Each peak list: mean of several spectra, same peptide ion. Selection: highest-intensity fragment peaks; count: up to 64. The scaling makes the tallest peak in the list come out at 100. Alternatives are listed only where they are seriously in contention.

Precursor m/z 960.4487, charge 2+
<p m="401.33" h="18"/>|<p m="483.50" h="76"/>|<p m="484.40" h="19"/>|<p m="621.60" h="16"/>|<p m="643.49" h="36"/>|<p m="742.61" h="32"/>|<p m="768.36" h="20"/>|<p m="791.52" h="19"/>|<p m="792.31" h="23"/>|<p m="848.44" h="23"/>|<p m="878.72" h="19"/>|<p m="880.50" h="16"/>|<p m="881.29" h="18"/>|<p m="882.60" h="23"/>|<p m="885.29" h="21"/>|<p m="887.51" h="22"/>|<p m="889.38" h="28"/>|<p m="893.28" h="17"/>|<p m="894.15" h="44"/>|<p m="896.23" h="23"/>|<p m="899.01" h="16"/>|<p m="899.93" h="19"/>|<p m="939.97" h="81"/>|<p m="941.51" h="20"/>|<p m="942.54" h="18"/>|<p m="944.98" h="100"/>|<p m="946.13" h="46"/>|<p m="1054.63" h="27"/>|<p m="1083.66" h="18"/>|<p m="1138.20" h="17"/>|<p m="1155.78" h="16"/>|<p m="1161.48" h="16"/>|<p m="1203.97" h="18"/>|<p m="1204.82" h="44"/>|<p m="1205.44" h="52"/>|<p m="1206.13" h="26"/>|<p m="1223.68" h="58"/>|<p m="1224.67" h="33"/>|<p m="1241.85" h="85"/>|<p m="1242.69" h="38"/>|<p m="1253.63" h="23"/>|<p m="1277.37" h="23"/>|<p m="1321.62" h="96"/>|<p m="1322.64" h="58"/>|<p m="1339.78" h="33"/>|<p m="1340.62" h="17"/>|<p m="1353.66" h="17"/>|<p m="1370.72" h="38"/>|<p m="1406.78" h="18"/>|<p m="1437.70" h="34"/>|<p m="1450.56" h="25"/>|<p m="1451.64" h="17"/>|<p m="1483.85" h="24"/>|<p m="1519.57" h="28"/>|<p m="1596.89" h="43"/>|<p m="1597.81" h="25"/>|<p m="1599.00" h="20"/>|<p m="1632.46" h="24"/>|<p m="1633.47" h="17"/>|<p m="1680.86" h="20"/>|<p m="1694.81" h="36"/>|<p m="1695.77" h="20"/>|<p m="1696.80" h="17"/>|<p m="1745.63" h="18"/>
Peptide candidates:
- [+28.0313]-VLIES[+79.9663]SES[+79.9663]EDEILIK[+28.0313] (0.70)
- [+28.0313]-VLIESS[+79.9663]ES[+79.9663]EDEILIK[+28.0313] (0.20)
- [+28.0313]-VLIES[+79.9663]S[+79.9663]ESEDEILIK[+28.0313] (0.10)
Fragment assignments (best match):
401.33 y(3)
643.49 y(5)
887.51 y(7)
1054.63 y(8)
1437.70 y(11)
483.50 b(4)
1277.37 b(10)
1406.78 b(11)
1519.57 b(12)
1745.63 b(14)
1253.63 y(10)-NH3
1339.78 y(11)-H3PO4
791.52 y(13)-H3PO4^2+
1694.81 y(14)-H3PO4
768.36 b(7)-H3PO4
848.44 b(7)-H2O
484.40 b(4) 13C
1340.62 y(11)-H3PO4 13C
1695.77 y(14)-H3PO4 13C

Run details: The sample comes from Arabidopsis thaliana. Fragmentation by CID. The fragment scans are low resolution (about ±0.5 m/z).